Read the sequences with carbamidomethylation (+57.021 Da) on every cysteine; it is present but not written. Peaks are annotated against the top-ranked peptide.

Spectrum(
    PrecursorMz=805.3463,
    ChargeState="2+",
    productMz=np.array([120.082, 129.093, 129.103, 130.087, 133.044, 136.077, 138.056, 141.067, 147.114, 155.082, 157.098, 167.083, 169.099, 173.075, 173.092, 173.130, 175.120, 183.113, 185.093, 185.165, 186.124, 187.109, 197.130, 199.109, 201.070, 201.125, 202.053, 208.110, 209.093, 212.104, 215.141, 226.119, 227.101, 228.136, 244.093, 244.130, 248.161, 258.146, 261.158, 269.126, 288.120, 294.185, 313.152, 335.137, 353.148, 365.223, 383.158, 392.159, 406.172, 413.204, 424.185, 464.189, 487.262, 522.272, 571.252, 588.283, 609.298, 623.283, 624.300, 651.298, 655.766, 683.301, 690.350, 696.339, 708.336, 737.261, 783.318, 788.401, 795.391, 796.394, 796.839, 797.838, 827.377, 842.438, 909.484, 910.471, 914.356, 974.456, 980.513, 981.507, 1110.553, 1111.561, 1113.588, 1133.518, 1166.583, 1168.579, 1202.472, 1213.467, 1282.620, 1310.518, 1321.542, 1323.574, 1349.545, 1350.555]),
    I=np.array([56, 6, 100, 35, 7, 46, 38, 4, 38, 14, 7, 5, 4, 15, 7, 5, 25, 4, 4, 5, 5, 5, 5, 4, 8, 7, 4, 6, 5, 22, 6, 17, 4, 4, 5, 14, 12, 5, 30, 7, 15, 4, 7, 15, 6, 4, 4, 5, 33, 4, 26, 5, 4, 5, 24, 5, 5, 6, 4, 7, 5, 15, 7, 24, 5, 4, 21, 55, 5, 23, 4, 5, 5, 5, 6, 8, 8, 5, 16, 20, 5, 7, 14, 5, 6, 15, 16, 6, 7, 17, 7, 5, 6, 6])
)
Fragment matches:
y1: 147.11
y2: 261.16
y5: 522.27
y6: 609.30
y7: 696.34
y8: 827.38
y9: 974.46
b7: 783.32
b8: 914.36
b12: 1202.47
b13: 1349.55
y1-H2O: 129.10
y1-NH3: 130.09
y2-NH3: 244.13
b2-CH4SO: 155.08
b2-H2O: 201.07
a13: 1321.54
precursor-NH3^2: 796.84
internal YNG: 335.14
immonium F: 120.08
immonium Y: 136.08
b13 isotope: 1350.56
Rank 1: M[+15.9949]AYNGT[-18.0106]FMSSGGFNK
Reliability: 80%
Alternatives: none found

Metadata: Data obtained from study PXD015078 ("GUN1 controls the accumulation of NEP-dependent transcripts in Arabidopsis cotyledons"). Species sampled: Arabidopsis thaliana. The sample: strain: Col-0; genotype: wild type; material: seedlings (cotyledons); treatment: lincomycin; time: 6 days after sowing; extract: soluble protein fraction. Proteolysis: trypsin. Spectra from Q Exactive.